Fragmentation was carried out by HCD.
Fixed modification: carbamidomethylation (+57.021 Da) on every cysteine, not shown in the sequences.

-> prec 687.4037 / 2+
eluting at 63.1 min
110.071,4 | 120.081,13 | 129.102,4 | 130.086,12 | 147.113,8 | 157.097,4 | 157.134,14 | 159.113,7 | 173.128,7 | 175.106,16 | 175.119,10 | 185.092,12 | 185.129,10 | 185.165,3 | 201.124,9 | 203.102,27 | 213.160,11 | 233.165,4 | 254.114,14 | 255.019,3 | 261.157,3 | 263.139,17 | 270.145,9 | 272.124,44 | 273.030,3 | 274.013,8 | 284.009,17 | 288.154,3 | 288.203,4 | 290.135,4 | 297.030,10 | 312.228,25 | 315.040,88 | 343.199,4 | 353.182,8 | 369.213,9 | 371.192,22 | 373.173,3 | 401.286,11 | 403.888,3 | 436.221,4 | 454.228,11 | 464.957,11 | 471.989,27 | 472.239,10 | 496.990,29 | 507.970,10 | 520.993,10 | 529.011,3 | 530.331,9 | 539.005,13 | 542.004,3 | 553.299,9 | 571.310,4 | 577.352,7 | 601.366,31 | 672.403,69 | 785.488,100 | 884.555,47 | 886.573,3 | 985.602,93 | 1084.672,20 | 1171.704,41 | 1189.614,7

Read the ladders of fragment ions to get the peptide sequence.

With m/z 687.4037 and charge 2+, the precursor has a neutral mass of 1372.793 Da.

y ions, from the C-terminus, starting at water plus a proton (19.018):
y1 175.119: +156.101 = R
y2 288.203: +113.084 = L/I
y3 401.286: +113.083 = L/I
y4 530.331: +129.045 = E
y5 601.366: +71.035 = A
y6 672.403: +71.037 = A
y7 785.488: +113.085 = L/I
y8 884.555: +99.067 = V
y9 985.602: +101.047 = T
y10 1084.672: +99.070 = V
y11 1171.704: +87.032 = S
Remainder from the last y ion to MH+: 202.10 = a gap consistent with A + M, or T + T

Starting from a proton (1.007), the b series reads from the N-terminus:
b2 203.102: +202.095 = a gap consistent with A + M, or T + T
b3 290.135: +87.033 = S

Together the steps give <gap 202.095>SVTVLAAELLR, with each open stretch written as its mass. Each L may be isoleucine.

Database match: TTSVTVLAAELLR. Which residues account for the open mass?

- TT: calculated 202.095, observed 202.095
The peptide's calculated mass is 1372.793 Da.

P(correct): 99%
Explained peaks: internal-LA-CO at 157.134, internal-VT-CO at 173.128, a(2) at 175.106, y(1) at 175.119, b(2)-H2O at 185.092, internal-LA at 185.129, internal-VL-CO at 185.165, internal-VT at 201.124, b(2) at 203.102, internal-VL at 213.160, internal-TSV-H2O at 270.145, b(3)-H2O at 272.124, internal-TSV at 288.154, y(2) at 288.203, b(3) at 290.135, b(4)-H2O at 371.192, y(3) at 401.286, b(5)-H2O at 472.239, y(4) at 530.331, b(6)-H2O at 571.310, y(11)-H2O++ at 577.352, y(5) at 601.366, y(6) at 672.403, y(7) at 785.488, y(8) at 884.555, y(9) at 985.602, y(10) at 1084.672, y(11) at 1171.704